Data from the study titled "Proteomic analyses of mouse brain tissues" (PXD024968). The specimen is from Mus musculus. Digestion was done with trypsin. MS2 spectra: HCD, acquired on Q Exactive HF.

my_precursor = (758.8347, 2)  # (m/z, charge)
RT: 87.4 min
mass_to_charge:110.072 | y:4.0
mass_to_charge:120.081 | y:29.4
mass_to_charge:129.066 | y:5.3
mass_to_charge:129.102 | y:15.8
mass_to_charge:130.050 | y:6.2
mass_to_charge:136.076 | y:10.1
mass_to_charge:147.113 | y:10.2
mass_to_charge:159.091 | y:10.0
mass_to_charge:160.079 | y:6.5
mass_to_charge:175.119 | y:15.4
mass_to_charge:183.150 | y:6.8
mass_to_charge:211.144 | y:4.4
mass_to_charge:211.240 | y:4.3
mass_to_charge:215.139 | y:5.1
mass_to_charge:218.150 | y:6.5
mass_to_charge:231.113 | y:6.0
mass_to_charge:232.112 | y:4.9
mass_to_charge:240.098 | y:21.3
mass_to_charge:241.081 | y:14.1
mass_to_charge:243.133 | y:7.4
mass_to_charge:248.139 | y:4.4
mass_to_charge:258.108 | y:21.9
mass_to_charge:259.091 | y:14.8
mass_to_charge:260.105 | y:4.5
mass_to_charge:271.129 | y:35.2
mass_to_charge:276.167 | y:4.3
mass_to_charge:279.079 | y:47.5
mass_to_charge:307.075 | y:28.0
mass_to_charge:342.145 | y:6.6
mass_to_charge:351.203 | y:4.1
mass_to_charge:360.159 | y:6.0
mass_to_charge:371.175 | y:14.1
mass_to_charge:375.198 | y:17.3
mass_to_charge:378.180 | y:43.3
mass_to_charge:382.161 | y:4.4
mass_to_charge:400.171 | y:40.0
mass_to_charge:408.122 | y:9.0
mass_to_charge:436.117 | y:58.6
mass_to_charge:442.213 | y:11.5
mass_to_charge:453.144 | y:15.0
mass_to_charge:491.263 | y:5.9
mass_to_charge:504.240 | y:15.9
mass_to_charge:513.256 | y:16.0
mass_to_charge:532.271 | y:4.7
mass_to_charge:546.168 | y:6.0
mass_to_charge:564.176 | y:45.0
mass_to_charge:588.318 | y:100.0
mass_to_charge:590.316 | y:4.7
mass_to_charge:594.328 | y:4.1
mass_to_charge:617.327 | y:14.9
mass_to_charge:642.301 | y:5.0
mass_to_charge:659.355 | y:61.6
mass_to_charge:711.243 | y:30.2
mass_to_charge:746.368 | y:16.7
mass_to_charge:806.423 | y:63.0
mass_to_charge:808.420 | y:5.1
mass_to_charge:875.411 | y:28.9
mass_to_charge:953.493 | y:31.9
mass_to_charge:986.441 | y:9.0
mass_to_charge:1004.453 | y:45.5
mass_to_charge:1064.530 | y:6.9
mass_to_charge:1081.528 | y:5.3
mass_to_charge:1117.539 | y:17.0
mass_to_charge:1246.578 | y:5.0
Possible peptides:
#1 C(+57.02)YEQ(-17.03)FFAPIC(+57.02)AK (confidence 0.65)
Fragment ions: 120.08 immonium F | 129.10 y1-H2O | 136.08 immonium Y | 147.11 y1 | 183.15 int. PI-CO | 211.14 int. PI | 218.15 y2 | 241.08 int. EQ(-17.03) | 371.18 int. PIC(+57.02) | 378.18 y3 | 442.21 int. APIC(+57.02) | 453.14 b3 | 491.26 y4 | 546.17 b4-H2O | 564.18 b4 | 588.32 y5 | 659.36 y6 | 711.24 b5 | 806.42 y7 | 953.49 y8 | 1064.53 y9